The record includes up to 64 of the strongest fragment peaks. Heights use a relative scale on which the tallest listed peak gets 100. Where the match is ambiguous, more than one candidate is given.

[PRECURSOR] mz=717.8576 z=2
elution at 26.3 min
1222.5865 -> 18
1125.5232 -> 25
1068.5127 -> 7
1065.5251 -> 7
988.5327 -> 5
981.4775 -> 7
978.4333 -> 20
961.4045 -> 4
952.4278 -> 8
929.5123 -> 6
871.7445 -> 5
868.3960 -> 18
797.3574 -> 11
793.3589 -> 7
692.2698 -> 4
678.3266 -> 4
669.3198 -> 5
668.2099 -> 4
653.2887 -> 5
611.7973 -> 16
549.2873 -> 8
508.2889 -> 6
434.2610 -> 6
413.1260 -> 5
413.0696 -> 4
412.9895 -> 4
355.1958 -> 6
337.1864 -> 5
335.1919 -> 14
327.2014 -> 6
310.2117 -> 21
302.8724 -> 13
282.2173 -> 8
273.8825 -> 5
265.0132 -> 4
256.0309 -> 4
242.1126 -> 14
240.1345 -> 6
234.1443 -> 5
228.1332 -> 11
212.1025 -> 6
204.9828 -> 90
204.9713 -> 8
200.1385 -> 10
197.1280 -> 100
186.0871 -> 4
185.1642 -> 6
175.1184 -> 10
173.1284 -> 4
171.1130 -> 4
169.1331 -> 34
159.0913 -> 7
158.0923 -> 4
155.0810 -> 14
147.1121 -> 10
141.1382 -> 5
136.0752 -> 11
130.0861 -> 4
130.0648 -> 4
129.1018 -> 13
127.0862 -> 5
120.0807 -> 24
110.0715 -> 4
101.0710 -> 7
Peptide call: (ac)-AVPGSLAEC(cam)GYIR, 0.99
Formula: C62H99N17O20S; Theoretical neutral mass: 1433.6973 Da; Intensity explained: 18%; Bond coverage: 8 of 12; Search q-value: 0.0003; From protein: Plakophilin-2 (Pkp2, Q9CQ73); Position in protein: 2-14; Precursor neutral mass: 1433.701 Da; Residues the ladder does not order: A1-V2, E8-C9, G10-I12
Peak assignments:
* 136.0752 = imm Y
* 158.0923 = y1-NH3
* 175.1184 = y1
* 508.2889 = y4
* 611.7973 = y11++
* 797.3574 = y6
* 868.3960 = y7
* 981.4775 = y8
* 1068.5127 = y9
* 1125.5232 = y10
* 1222.5865 = y11

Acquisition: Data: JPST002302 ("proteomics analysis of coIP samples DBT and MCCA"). The sample was prepared from Mus musculus. Experimental condition: treatment: IgG control pull-down. The digestion used trypsin. How were the spectra acquired? On Q Exactive, using HCD.